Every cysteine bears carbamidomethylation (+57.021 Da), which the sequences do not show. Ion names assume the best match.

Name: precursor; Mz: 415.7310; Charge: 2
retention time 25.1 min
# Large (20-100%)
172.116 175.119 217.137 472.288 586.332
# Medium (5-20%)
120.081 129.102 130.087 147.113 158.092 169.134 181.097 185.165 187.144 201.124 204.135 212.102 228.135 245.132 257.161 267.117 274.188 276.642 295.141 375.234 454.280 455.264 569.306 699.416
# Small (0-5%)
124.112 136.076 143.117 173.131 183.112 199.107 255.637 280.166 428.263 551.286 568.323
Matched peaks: a2 (217.137), y4 (472.288), y5 (586.332), y1 (175.119), y6 (699.416), b2 (245.132), y4-NH3 (455.264), y5-NH3 (569.306), y3 (375.234), y1-NH3 (158.092), y2-NH3 (257.161), y4-H2O (454.280), y4-NH3++ (228.135), y2 (274.188), internal TV (201.124), internal PT-H2O (181.097), internal NP (212.102), internal PT (199.107), internal TV-H2O (183.112), y5-H2O (568.323)
Rank 1: MLNPTVR (confidence 99%)
Modifications: none
Molecular formula: C35H63N11O10S
Monoisotopic mass: 829.4480 Da
Error: -0.7 ppm
Bond coverage: 6 of 6
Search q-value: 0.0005
Source protein: Polyribonucleotide nucleotidyltransferase (pnp, B4F2C3)
Location: 1-7
Organism: Proteus mirabilis
Stretches of unproven order: none

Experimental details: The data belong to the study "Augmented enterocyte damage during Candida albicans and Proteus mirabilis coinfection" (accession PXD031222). The study covers Candida albicans and Proteus mirabilis HI4320. Recorded for this sample: strain: HI4320; medium: KBM cell culture medium; treatment: none (unconditioned medium); time: 5 h. Digestion enzyme: trypsin. What were the spectra measured on? Q Exactive HF.